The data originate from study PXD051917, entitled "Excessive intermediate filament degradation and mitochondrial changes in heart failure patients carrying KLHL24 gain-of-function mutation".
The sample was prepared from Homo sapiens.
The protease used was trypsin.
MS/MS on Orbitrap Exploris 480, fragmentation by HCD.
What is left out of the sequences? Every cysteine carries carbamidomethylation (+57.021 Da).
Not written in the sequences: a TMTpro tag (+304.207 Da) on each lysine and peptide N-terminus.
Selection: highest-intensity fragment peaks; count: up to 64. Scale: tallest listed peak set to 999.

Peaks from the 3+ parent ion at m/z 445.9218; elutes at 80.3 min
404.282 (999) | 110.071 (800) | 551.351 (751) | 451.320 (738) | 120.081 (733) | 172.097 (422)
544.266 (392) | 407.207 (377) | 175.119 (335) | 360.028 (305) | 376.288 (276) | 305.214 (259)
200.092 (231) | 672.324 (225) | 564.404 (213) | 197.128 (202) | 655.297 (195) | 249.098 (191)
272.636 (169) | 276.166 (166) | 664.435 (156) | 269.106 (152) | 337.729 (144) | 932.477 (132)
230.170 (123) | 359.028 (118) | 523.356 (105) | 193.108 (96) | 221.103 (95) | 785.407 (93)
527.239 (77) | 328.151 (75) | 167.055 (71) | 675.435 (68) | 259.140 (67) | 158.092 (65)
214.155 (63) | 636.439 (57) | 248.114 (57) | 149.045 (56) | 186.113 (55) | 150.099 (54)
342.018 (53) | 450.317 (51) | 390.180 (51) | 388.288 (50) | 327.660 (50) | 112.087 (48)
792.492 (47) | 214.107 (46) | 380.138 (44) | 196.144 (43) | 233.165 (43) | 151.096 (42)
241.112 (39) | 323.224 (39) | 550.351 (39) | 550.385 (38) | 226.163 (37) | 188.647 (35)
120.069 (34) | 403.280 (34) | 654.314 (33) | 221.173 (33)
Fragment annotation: 175.119 is y1 | 276.166 is y2 | 407.207 is y3 | 544.266 is y4 | 272.636 is y4^2 | 672.324 is y5 | 785.407 is y6 | 932.477 is y7 | 404.282 is b1 | 551.351 is b2 | 664.435 is b3 | 792.492 is b4 | 158.092 is y1-NH3 | 259.140 is y2-NH3 | 390.180 is y3-NH3 | 527.239 is y4-NH3 | 654.314 is y5-H2O | 655.297 is y5-NH3 | 327.660 is y5-H2O^2 | 328.151 is y5-NH3^2 | 376.288 is a1 | 523.356 is a2 | 636.439 is a3 | 241.112 is internal HM-CO | 269.106 is internal HM | 110.071 is imm H | 112.087 is imm R-NH3 | 120.081 is imm F | 305.214 is intact tag
Plausible peptides:
1. VFLQHMTR (confidence 0.99)
PTMs: only the fixed ones
Calculated monoisotopic mass: 1334.7454 Da
Mass error: -1.3 ppm
Share of listed intensity explained: 64%
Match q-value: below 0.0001
From protein: Endoplasmic reticulum metallopeptidase 1 (ERMP1, Q7Z2K6)
Taxon: Homo sapiens
Precursor neutral mass: 1334.744 Da